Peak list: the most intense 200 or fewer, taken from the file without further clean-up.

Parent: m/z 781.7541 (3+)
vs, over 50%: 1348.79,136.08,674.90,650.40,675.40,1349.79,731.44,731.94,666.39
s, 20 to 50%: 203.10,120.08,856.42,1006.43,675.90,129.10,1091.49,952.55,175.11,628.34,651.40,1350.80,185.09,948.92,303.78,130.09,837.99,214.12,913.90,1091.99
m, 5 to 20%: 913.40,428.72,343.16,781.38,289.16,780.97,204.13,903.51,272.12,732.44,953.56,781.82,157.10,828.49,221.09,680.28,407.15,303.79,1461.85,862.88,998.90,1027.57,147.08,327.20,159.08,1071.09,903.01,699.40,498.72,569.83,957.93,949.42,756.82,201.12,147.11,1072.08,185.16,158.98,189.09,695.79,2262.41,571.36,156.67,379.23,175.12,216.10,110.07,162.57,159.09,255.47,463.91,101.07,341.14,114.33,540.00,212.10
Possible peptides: {"TTSSYENVLPLSVSSKPPLAPR": "90%"}
PTMs: none
Formula: C104H171N27O34
Error: -3.3 ppm
Intensity explained: 52%
Bond coverage: 9 of 21
Observed mass: 2342.240 Da
Labelled peaks:
y13	1348.79
Y immonium	136.08
y13++	674.90
y6	650.40
y13++ M+1	675.40
y13 M+1	1349.79
y14++	731.44
y14++ M+1	731.94
b2	203.10
y13++ M+2	675.90
y9	952.55
a2	175.11
y6 M+1	651.40
y13 M+2	1350.80
b2-H2O	185.09
y16++	837.99
int. NV	214.12
int. ENV	343.16
b3-H2O	272.12
y14++ M+2	732.44
y9 M+1	953.56
int. YEN	407.15
y19++	1027.57
int. NVL	327.20
y11++	569.83
int. LS	201.12
int. TS	189.09
int. PPLA	379.23
y1	175.12

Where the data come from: Sample from Actinia fragacea. SDT lysis with sonication (tissues homogenised), FASP with trypsin digestion, C18 desalting; nano-LC-MS/MS on PepMap C18 column, Q Exactive HF, positive mode, data-dependent top-15 acquisition. Sample conditions: extract: SDT buffer protein extract, trypsin digest. Digest: trypsin. Fragmentation was carried out by HCD, with Q Exactive HF as the instrument.